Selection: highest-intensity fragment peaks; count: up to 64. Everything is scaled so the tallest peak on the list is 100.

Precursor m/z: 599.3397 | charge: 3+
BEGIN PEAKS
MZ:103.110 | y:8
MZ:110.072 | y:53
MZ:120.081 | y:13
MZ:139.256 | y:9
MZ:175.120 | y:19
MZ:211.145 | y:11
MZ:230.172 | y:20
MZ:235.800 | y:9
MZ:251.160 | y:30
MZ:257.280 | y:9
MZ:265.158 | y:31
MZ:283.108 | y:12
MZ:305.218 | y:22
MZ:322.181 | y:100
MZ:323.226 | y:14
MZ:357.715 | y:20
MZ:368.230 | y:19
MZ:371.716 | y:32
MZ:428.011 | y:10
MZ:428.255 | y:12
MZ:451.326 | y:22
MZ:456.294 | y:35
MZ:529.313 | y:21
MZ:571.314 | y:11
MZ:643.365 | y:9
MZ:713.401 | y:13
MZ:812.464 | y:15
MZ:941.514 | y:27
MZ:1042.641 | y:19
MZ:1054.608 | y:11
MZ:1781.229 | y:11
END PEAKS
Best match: (tmtpro)-SHNVIEVAADAPLR
Confidence: firm
Chemical formula: C72[13C]7H131N21[15N]2O24; Theoretical neutral mass: 1794.9913 Da; Precursor error: +3.3 ppm; Share of listed intensity explained: 68%; Protein: PH domain leucine-rich repeat-containing protein phosphatase 1 (Phlpp1, Q8CHE4); Residues whose order the peaks leave open: S1-H2, A11-L13
Fragment matches: 175.120 y1 | 456.294 y4 | 571.314 y5 | 713.401 y7 | 812.464 y8 | 941.514 y9 | 1054.608 y10 | 529.313 b2 | 265.158 b2^2 | 643.365 b3 | 322.181 b3^2 | 371.716 b4^2 | 428.255 b5^2 | 368.230 y3-NH3 | 211.145 internal-PL | 110.072 H immonium | 305.218 intact tag

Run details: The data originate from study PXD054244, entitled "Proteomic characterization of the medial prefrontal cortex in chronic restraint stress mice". Origin (species): Mus musculus. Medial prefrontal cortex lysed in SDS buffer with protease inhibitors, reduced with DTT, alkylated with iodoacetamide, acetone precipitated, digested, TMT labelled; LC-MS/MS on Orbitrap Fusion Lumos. Conditions of this sample: material: medial prefrontal cortex. Proteolysis: trypsin. Instrument: Orbitrap Fusion Lumos.